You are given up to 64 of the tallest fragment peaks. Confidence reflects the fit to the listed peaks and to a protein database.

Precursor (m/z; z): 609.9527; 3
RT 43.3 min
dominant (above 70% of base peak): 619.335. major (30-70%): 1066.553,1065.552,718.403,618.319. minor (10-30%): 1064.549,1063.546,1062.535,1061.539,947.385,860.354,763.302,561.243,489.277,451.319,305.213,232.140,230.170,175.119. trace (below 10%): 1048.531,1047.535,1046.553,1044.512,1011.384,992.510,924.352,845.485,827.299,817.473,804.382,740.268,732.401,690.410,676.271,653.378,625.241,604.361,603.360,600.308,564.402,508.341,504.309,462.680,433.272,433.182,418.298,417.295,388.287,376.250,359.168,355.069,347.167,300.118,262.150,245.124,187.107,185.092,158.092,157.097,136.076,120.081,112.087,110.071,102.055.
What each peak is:
b4 619.335
b5 718.403
y2 232.140
y8-CH4SO 860.354
y9-CH4SO 947.385
y1 175.119
y5-CH4SO 561.243
y7-CH4SO 763.302
cleaved tag 305.213
y7 827.299
b3 504.309
b1 376.250
y1-NH3 158.092
y8 924.352
y6-CH4SO 676.271
a5 690.410
b6 817.473
b2 433.272
y8++ 462.680
Imm-R-NH3 112.087
y5 625.241
int PSD 300.118
y9 1011.384
y6 740.268
y3 347.167
Ranked matches:
- (tmtpro)-AGADVVSPSDMM(ox)DGR (low, 55%)
- (tmtpro)-AGADVVSPSDM(ox)MDGR (very low, 35%)
The site of the modification is ambiguous.

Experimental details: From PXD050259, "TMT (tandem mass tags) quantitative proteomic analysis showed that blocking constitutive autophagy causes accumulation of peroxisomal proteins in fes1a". Sample: Arabidopsis thaliana. The study asks how autophagy contributes to acquired thermotolerance in Arabidopsis lacking the HSP70 co-chaperone FES1a. atg7 and atg7 fes1a seedlings were heat-acclimated, exposed to lethal heat stress and allowed to recover for 24 h, with unstressed seedlings as controls, in three biological replicates. Proteomes were compared by TMT quantitative proteomics. Conditions of this sample: material: seedlings; medium: MS solid medium. Digestion of the proteins employed trypsin. Mass spectrometer Q Exactive HF, fragmentation HCD.